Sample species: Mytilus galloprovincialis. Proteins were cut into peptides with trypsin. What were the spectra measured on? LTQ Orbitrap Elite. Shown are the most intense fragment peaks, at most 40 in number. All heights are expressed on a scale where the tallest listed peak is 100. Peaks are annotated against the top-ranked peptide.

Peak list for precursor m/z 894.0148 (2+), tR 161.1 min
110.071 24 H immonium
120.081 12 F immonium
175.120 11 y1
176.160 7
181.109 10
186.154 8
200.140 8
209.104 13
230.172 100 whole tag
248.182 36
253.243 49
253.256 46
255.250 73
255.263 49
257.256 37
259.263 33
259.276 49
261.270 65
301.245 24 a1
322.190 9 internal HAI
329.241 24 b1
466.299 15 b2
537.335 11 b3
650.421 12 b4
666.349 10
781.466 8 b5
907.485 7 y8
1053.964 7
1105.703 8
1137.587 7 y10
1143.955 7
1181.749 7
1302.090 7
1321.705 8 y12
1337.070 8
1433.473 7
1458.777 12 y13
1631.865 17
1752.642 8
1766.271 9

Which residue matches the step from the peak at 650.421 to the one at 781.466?
Measured gap 131.045 versus residue mass 131.040: a match to methionine (M).

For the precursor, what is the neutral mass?
Mass (neutral) 1786.015 Da, computed as (m/z − 1.00728) × 2.

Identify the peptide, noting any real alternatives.
[TMT6plex]-VHAIMVNIFGGIMR
Certainty: near certain, 99%

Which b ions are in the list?
b1, b2, b3, b4 and b5.

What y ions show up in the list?
y1, y8, y10, y12 and y13.